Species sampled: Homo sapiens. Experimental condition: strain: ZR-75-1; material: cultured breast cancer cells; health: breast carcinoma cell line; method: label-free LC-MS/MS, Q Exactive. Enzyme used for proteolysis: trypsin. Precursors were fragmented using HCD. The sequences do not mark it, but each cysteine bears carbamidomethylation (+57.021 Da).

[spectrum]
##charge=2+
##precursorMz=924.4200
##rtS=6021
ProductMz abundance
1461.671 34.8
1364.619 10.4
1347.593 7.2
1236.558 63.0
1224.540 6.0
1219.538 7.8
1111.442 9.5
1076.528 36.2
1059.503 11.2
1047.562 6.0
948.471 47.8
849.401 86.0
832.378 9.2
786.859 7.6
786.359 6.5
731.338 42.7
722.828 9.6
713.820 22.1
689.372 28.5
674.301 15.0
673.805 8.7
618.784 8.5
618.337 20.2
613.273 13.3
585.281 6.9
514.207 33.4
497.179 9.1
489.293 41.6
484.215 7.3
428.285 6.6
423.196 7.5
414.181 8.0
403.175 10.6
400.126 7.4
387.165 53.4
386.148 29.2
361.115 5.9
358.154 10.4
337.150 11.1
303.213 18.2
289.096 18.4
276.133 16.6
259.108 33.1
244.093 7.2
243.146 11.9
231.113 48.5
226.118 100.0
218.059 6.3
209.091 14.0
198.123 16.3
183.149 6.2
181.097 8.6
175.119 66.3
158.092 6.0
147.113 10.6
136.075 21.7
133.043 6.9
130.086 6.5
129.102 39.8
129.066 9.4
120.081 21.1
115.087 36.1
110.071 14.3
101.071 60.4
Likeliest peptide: [-17.0265]-QFQPQCQVCAEWKR
ID confidence: 0.99
PTMs: cyclisation to pyroglutamate on the N-terminus; Monoisotopic mass: 1846.8243 Da; Error: +0.6 ppm; Bonds covered: 12 of 13; Protein match: Uncharacterized protein CXorf38 (CXorf38, Q8TB03); Position in protein: 72-85; Taxon: Homo sapiens; Precursor neutral mass: 1846.825 Da; Order not fixed by the main ion series: Q1-F2
Peak assignments: immonium Q = 101.071 | immonium F = 120.081 | immonium C(cam) = 133.043 | y1-NH3 = 158.092 | y1 = 175.119 | int QP-CO = 198.123 | int QP = 226.118 | a2 = 231.113 | b2 = 259.108 | int FQ = 276.133 | int QC = 289.096 | y2 = 303.213 | int CAE = 361.115 | int PQC = 386.148 | b3 = 387.165 | b4 = 484.215 | y3 = 489.293 | int QPQC = 514.207 | int PQCQV = 613.273 | y4 = 618.337 | y9++ = 618.784 | y10-H2O++ = 673.805 | y10-NH3++ = 674.301 | y5 = 689.372 | y11-NH3++ = 722.828 | y11++ = 731.338 | y12-H2O++ = 786.359 | y12-NH3++ = 786.859 | y6-NH3 = 832.378 | y6 = 849.401 | y7 = 948.471 | y8-NH3 = 1059.503 | y8 = 1076.528 | y9-NH3 = 1219.538 | y9 = 1236.558 | y10-NH3 = 1347.593 | y10 = 1364.619 | y11 = 1461.671